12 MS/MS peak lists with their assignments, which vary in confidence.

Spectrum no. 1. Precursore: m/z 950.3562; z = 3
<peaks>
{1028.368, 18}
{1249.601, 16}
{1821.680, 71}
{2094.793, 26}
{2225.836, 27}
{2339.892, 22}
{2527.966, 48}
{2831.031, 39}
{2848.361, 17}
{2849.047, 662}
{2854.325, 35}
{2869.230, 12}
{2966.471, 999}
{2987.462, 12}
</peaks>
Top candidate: C(cys)VSTNMC(cam)IPASFHC(cam)DEESDC(cam)PDR, uncertain, 40%; or something unlisted, uncertain, 60%
Fragment matches: 2849.047 (precursor), 1821.680 (y15), 2527.966 (y21), 2225.836 (y18), 2094.793 (y17), 2339.892 (y19), 1028.368 (b8)

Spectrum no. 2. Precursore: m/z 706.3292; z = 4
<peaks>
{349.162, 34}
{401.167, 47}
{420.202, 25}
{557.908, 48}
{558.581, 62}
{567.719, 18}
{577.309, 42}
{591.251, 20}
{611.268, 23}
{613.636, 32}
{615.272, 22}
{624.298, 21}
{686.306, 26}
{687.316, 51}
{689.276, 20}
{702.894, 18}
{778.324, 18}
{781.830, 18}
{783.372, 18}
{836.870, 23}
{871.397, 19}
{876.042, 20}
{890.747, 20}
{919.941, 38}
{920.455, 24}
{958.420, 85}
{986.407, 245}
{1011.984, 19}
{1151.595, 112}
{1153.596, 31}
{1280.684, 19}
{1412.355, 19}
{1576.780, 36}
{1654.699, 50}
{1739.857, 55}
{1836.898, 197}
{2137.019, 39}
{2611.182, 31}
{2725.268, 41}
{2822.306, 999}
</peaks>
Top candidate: PGGHAEHDGQPYC(cam)HKPC(cam)YGILFGPK, probable, 90%
Fragment matches: 2822.306 (precursor), 986.407 (b10), 1836.898 (y15), 1151.595 (y10), 958.420 (a10), 1739.857 (y14), 1654.699 (b15-NH3), 557.908 (b15^3), 401.167 (b8^2), 2725.268 (y24), 2137.019 (y18), 1576.780 (y13), 349.162 (b4), 2611.182 (y22), 686.306 (b7), 420.202 (b5)

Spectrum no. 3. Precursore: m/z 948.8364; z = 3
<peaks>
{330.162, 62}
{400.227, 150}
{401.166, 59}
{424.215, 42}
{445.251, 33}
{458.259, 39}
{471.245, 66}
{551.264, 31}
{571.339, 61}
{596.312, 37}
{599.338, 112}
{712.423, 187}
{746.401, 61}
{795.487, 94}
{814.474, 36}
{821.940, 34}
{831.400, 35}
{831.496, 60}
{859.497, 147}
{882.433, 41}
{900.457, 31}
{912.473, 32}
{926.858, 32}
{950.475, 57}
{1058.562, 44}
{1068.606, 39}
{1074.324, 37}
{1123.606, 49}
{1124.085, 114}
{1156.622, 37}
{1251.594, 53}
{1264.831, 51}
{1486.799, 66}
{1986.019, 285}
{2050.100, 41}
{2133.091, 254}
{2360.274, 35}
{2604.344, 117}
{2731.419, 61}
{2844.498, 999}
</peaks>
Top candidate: LKDELLFPSWEALFSGSEGPLKPGAR, probable, 90%
Fragment matches: 2844.498 (precursor), 1986.019 (y19), 2133.091 (y20), 712.423 (b6), 400.227 (y4), 859.497 (b7), 599.338 (b5), 795.487 (y8), 471.245 (int(DELL)), 1486.799 (y15), 2731.419 (y25), 831.496 (a7), 1123.606 (y21^2)

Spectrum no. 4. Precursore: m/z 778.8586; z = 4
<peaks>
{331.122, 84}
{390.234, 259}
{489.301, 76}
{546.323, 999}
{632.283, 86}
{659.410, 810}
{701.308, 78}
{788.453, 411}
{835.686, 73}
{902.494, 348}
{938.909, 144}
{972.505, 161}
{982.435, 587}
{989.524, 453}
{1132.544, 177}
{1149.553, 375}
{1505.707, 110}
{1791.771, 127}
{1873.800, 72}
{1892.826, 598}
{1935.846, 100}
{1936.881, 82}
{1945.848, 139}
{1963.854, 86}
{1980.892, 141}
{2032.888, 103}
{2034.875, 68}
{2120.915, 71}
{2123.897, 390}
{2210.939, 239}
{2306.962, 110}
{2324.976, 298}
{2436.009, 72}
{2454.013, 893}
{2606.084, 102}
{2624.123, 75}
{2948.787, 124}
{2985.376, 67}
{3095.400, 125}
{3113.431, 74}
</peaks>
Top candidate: SGNC(cam)YLDIRPRGDN(deam)GDTAC(cam)SNEIGVGVSK, outside chance, 30%; or SGN(deam)C(cam)YLDIRPRGDNGDTAC(cam)SNEIGVGVSK, outside chance, 5%; or something unlisted, favoured, 65%
Fragment matches (top candidate): 546.323 (y6), 2454.013 (b22), 659.410 (y7), 1892.826 (b17), 982.435 (b18^2), 989.524 (y10), 788.453 (y8), 2123.897 (b19), 1149.553 (y11), 902.494 (y9), 2324.976 (b21), 390.234 (y4), 2210.939 (b20), 1132.544 (y11-NH3), 972.505 (y10-NH3), 1945.848 (b18-H2O), 1791.771 (b16), 2306.962 (b21-H2O), 2606.084 (b24-H2O), 1963.854 (b18), 1936.881 (y19), 489.301 (y5), 2624.123 (b24), 2436.009 (b22-H2O)

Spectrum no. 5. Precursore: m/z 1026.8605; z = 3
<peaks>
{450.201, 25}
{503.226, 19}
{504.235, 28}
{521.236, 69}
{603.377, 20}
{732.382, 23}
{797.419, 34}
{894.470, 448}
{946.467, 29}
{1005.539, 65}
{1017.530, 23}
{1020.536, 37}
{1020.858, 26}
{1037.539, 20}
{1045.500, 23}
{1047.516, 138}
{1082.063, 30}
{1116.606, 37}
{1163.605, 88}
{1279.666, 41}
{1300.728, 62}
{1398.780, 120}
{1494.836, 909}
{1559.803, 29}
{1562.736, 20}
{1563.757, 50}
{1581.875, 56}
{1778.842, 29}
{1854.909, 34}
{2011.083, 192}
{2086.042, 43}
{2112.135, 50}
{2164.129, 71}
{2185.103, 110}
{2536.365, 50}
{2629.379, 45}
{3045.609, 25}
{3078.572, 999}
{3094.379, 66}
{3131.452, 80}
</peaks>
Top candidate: no reliable match

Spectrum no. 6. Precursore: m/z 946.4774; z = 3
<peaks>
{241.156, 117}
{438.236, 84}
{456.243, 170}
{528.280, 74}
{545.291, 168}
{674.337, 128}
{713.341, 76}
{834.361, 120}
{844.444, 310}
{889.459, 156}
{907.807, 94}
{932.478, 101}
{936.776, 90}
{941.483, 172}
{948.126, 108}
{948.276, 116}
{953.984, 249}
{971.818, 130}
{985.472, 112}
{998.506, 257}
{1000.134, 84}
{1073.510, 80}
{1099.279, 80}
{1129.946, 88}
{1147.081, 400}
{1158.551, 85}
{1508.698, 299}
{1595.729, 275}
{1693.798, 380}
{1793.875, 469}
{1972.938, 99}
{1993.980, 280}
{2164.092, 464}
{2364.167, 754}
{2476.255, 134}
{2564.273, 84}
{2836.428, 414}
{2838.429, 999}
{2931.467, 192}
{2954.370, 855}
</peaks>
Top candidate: TATSLAEGLSLVVSPDSIHSVAPEN(deam)EGR, favoured, 70%; or something unlisted, outside chance, 30%
Fragment matches: 2364.167 (y23), 1793.875 (y17), 2164.092 (y21), 1147.081 (y22^2), 844.444 (b9), 1508.698 (y14), 1993.980 (y19), 1595.729 (y15), 953.984 (y18^2), 456.243 (b5-H2O), 545.291 (b6), 674.337 (b7), 2564.273 (y25), 713.341 (b8-H2O)

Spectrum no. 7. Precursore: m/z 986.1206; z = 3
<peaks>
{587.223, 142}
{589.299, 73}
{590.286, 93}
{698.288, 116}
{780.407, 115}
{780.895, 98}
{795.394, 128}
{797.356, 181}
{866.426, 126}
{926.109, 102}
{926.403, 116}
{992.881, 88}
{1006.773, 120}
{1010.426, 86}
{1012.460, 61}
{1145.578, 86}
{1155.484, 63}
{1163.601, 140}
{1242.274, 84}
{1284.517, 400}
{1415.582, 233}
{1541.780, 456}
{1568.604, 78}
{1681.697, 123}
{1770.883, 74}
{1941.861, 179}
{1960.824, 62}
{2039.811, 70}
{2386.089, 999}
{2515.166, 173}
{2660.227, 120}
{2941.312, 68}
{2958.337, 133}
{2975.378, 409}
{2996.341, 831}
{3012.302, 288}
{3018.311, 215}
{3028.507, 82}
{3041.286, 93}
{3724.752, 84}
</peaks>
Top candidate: SHC(cam)IAEVENDEMPAD(-h2o)LPSLAADFVESK, outside chance, 35%; or something unlisted, favoured, 65%
Fragment matches: 1541.780 (y15), 1284.517 (b11), 1415.582 (b12), 797.356 (b7), 1163.601 (y11), 795.394 (y7), 866.426 (y8), 698.288 (b6), 926.403 (b8), 1145.578 (y11-H2O), 1155.484 (b10), 1960.824 (b18-NH3)

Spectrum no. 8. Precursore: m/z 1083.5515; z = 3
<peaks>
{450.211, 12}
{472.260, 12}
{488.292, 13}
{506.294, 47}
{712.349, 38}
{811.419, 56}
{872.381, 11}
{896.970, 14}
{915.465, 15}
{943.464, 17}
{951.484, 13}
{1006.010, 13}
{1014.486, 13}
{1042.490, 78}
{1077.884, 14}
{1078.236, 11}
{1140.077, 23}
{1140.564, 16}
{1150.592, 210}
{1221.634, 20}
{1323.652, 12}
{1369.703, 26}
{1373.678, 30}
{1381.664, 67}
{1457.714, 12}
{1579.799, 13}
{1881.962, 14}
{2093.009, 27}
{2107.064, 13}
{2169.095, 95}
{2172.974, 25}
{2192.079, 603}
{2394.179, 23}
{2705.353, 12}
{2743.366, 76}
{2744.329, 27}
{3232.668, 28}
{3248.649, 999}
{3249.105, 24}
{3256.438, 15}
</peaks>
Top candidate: KYTLPPGVDPTQVSSSLSPEGTLTVEAPMPK and a sodium ion in place of a proton (+21.982 Da), position not fixed by the fragments, uncertain, 40%; or something unlisted, uncertain, 60%
Fragment matches: 3248.649 (precursor), 2743.366 (y27), 506.294 (b4), 1369.703 (y13), 1077.884 (precursor-NH3^3), 896.970 (b17^2), 488.292 (b4-H2O), 1323.652 (y26^2), 472.260 (y4)

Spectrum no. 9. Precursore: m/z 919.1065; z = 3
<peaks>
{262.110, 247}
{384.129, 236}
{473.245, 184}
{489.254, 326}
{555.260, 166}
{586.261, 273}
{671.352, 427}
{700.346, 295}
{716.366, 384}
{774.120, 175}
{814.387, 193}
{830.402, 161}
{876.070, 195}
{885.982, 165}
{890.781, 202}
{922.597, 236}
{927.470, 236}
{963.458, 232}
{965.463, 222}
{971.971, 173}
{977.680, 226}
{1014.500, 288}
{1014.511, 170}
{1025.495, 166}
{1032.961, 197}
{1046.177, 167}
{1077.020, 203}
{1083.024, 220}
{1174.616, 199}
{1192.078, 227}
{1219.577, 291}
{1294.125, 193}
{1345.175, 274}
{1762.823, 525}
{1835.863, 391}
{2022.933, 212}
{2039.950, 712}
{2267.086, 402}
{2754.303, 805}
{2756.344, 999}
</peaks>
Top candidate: LGFGNNLNYNFLENMALENHGFAR, probable, 90%
Fragment matches: 2039.950 (y17), 1762.823 (y15), 2267.086 (y19), 716.366 (b7), 489.254 (b5), 1219.577 (y21^2), 586.261 (b6-NH3), 963.458 (y16^2), 2022.933 (y17-NH3), 1077.020 (y18^2), 1014.511 (y9), 830.402 (b8)

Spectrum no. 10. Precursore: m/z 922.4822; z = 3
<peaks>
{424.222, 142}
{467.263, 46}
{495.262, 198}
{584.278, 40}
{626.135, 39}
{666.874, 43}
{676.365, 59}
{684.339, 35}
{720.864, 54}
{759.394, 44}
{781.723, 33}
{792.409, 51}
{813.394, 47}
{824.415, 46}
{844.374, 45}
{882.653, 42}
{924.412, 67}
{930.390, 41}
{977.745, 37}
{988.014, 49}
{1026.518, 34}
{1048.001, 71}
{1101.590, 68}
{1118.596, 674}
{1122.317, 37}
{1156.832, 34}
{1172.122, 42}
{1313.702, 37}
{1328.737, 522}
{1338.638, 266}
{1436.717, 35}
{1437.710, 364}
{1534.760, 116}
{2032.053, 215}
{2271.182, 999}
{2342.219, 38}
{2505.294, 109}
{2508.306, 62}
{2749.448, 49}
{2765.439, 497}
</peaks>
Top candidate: LFYAPAAGGPEELVPIPGNTNYAILR plus a sodium ion in place of a proton (+21.982 Da), site not determined, uncertain, 40%; or something unlisted, uncertain, 60%
Fragment matches: 2271.182 (y22), 1118.596 (y10), 1328.737 (y12), 2765.439 (precursor), 1437.710 (b14), 1338.638 (b13), 2032.053 (y19), 495.262 (b4), 424.222 (b3), 1534.760 (b15), 2505.294 (y24), 988.014 (y18^2), 467.263 (a4), 2342.219 (y23)

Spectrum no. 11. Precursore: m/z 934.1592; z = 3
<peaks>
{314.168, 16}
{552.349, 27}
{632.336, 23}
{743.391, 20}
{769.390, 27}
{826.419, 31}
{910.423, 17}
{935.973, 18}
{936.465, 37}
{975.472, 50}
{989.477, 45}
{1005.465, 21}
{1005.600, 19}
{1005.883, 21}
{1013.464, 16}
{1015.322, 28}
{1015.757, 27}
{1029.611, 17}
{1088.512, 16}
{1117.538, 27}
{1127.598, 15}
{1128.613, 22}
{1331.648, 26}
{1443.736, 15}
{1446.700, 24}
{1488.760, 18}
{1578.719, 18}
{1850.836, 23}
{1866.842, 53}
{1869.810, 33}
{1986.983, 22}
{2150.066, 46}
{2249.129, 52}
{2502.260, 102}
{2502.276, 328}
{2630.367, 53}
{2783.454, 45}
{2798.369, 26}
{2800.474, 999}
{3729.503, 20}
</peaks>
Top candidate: GLKPGVVYEGQLISIQ(deam)QYGHQEVTR, probable, 90%
Fragment matches: 2800.474 (precursor), 2502.260 (y22), 2630.367 (y23), 2249.129 (y19), 2150.066 (y18), 989.477 (y8), 826.419 (y7), 769.390 (y6), 1117.538 (y9), 552.349 (b6), 1446.700 (y12), 632.336 (y5), 1128.613 (b11), 1986.983 (y17)

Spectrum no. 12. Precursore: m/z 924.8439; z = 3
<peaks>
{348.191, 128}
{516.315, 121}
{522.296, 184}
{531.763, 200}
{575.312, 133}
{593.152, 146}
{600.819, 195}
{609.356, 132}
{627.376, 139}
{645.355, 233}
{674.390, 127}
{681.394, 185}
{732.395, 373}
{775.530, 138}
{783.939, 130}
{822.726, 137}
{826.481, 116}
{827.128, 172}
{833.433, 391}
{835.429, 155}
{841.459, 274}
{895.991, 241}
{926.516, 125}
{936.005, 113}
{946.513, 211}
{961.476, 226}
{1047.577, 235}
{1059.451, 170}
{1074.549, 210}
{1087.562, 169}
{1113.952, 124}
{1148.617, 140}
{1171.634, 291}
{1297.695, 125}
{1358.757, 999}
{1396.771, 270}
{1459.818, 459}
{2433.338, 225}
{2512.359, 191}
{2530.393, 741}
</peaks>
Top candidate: ELPSLEQK(hex)LLTPITTLTSEQIQK, probable, 90%
Fragment matches: 1358.757 (y12), 2530.393 (y21), 1459.818 (y13), 833.433 (y7), 732.395 (y6), 1396.771 (b11-H2O), 1047.577 (y9), 645.355 (y5), 2433.338 (y20), 946.513 (y8), 600.819 (b9^2), 2512.359 (y21-H2O), 522.296 (b5-H2O), 1087.562 (b8), 1148.617 (y10), 627.376 (int(PITTLT)), 516.315 (y4)

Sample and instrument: organism=Homo sapiens. The study examines how metabolic syndrome relates to restenosis after stenting in peripheral arterial disease, profiling the proteome and lysine 2-hydroxyisobutyrylation (Khib) in human femoral artery tissue. Whole-proteome and Khib-modified peptide analyses were performed on restenotic vessels from patients with and without metabolic syndrome. Protein cleavage by trypsin. The instrument was timsTOF Pro. Multiply charged fragments may be listed at their singly charged m/z, since the data were charge-deconvoluted.